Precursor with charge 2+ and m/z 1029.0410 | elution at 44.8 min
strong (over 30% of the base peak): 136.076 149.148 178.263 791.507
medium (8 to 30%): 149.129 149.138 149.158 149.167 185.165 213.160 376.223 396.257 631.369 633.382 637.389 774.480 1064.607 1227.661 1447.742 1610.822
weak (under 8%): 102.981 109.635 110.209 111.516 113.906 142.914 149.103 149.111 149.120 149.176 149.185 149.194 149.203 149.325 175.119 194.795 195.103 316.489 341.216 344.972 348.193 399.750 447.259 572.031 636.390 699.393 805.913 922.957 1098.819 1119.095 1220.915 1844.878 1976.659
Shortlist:
- VLYAYGYYTGDPSK(+304.21)R (99%)
Mods: a TMTpro tag on K14; Precursor error: +4.1 ppm; Share of listed intensity explained: 48%; Backbone bonds with an ion: 8 of 14; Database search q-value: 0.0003; Protein: Glutathione S-transferase 3, mitochondrial (Mgst3, Q9CPU4); Position in protein: 98-112; Precursor neutral mass: 2056.067 Da; Order taken from the database: V1-L2, G6-Y7, T9-D11, P12-K14
Peak labels:
175.119 y1 +R
791.507 y4 +PSK(+304.21)
1064.607 y7 +TGD
1227.661 y8 +Y
1447.742 y10 +GY
1610.822 y11 +Y
805.913 y11^2
1844.878 y13 +YA
922.957 y13^2
213.160 b2 +VL
376.223 b3 +Y
447.259 b4 +A
774.480 y4-17
185.165 a2
348.193 internal-LYA
136.076 immonium Y

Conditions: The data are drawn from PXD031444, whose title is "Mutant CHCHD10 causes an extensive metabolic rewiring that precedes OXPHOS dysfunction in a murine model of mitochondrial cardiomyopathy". Sample from Mus musculus. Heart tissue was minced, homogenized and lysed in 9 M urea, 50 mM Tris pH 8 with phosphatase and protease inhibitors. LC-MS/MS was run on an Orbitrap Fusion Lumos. Recorded for this sample: material: heart. The peptides come from proteins digested with trypsin. Run on Orbitrap Fusion Lumos, fragmented with HCD.